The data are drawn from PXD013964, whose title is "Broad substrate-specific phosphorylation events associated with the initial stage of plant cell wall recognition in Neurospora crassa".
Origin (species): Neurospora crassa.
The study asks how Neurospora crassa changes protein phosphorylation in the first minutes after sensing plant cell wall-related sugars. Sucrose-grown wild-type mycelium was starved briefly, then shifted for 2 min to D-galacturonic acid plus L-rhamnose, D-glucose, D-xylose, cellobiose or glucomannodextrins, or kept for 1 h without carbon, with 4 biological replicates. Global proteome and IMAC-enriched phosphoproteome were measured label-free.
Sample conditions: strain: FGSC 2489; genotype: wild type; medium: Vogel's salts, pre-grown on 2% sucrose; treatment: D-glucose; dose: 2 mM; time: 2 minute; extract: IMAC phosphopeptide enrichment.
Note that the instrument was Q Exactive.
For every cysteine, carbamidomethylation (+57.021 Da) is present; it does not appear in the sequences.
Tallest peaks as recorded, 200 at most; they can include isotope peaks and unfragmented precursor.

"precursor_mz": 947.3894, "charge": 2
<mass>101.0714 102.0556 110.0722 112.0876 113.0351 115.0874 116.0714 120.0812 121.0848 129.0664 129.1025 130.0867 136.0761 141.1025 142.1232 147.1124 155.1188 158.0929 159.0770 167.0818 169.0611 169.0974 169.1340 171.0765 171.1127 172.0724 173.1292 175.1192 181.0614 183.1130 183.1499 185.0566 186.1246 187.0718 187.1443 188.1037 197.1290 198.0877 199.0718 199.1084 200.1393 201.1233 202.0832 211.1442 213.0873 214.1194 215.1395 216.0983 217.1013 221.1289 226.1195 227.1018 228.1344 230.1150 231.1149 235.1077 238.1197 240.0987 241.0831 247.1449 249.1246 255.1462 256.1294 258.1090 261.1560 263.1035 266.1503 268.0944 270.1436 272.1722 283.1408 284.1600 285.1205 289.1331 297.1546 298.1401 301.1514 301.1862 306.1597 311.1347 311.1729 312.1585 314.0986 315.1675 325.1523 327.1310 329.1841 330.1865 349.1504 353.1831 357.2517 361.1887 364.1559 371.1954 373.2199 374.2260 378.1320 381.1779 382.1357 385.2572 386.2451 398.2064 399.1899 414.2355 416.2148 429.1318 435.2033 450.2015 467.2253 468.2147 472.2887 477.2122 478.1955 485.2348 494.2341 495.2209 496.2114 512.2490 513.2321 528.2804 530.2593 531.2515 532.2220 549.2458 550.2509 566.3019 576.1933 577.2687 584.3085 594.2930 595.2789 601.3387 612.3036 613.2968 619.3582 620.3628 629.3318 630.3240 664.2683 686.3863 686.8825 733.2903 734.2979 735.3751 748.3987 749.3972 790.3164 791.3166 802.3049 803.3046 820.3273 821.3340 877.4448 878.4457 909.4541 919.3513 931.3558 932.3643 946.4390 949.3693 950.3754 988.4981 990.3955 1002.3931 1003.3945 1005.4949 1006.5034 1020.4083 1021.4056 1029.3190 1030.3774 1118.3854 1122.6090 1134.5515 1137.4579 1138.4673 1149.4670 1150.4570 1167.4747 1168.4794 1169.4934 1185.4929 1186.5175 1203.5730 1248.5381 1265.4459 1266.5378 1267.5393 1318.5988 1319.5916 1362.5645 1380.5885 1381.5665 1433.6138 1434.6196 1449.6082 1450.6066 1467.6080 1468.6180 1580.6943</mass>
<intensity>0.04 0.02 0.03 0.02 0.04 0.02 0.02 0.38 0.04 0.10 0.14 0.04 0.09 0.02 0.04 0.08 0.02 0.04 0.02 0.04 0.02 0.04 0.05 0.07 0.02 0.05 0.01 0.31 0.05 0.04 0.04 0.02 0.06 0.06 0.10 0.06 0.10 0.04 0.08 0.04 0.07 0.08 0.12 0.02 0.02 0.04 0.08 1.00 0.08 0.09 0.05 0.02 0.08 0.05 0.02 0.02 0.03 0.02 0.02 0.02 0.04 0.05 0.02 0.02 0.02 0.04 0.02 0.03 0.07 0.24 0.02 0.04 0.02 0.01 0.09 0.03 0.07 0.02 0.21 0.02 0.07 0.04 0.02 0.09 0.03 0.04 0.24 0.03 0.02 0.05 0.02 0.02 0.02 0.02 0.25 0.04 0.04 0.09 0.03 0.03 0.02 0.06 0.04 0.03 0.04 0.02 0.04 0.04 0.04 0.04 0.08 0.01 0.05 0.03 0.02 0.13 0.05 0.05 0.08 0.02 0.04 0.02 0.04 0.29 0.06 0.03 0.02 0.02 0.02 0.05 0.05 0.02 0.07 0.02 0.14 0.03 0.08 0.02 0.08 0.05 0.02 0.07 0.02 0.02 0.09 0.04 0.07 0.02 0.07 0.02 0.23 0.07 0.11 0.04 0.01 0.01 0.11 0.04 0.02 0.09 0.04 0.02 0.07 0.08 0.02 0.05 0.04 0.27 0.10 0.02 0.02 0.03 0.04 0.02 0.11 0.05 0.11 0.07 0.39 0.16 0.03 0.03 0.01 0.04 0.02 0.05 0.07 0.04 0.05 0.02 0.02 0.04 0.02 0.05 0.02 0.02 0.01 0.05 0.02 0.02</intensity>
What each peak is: b2 216.0983, y10-98 1167.4747, Imm-F 120.0812, y1 175.1192, y4 549.2458, y9-98 1020.4083, b3 329.1841, y7-98 820.3273, y2 306.1597, y10-98 iso1 1168.4794, internal SN 202.0832, y9-98 iso1 1021.4056, internal NLS 315.1675, internal NLS-18 297.1546, y8-98 949.3693, b6 629.3318, b5-17 513.2321, internal LS 201.1233, y5 664.2683, b2-17 199.0718, b2 iso1 217.1013, internal NL 228.1344, y6-98 733.2903, internal SNV 301.1514, b3-18 311.1729, y11-98 1266.5378, y7-98 iso1 821.3340, internal NL-28 200.1393, b6-17 612.3036, internal NV-28 186.1246, b4-18 398.2064, y4 iso1 550.2509, a2 188.1037, b5-18 512.2490, y13-98 1467.6080, y10 1265.4459, b4 416.2148, b5 530.2593, internal NV 214.1194, internal LS-18 183.1130, b4-17 399.1899, b3-17 312.1585, y12-98 1380.5885, y8-98 iso1 950.3754, b2-18 198.0877, y3 435.2033, Imm-F iso1 121.0848, y11-98 iso1 1267.5393, y1-17 158.0929, y4-17 532.2220, y10-98 iso2 1169.4934, b3 iso1 330.1865, internal LSNV 414.2355, y9 1118.3854, a3 301.1862, Imm-E 102.0556, internal SNV-18 283.1408, Imm-R-17 112.0876, y6-98 iso1 734.2979, y13-98 iso1 1468.6180, internal NVF 361.1887, y14-98 1580.6943, a6 601.3387, b6-17 iso1 613.2968, internal VF 247.1449, y2-17 289.1331, internal LS-28 173.1292
Rank 1: TNLSNVFAESS(ph)DNEMR (moderate); alternatively TNLSNVFAES(ph)SDNEMR (very weak)
Same sequence; the site is what is uncertain.